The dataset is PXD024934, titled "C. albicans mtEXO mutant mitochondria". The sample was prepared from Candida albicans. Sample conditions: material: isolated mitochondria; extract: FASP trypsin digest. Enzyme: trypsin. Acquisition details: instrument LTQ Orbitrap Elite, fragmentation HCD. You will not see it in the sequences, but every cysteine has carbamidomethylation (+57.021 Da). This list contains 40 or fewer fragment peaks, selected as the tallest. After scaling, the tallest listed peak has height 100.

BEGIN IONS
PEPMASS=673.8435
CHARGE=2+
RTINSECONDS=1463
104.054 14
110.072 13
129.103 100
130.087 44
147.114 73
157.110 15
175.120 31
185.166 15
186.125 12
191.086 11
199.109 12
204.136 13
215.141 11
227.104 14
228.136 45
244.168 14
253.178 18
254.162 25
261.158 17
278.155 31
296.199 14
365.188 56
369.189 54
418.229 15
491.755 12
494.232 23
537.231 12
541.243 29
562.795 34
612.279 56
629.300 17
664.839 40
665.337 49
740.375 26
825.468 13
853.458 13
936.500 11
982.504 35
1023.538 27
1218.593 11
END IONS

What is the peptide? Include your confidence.
1. RPDQDKIESMK: firm, 99%

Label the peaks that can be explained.
147.114 = y1; 278.155 = y2; 365.188 = y3; 494.232 = y4; 254.162 = b2; 369.189 = b3; 612.279 = b5; 740.375 = b6; 853.458 = b7; 982.504 = b8; 491.755 = b8^2; 129.103 = y1-H2O; 130.087 = y1-NH3; 418.229 = b7-H2O^2; 825.468 = a7; 664.839 = parent-H2O^2; 665.337 = parent-NH3^2; 104.054 = imm(M)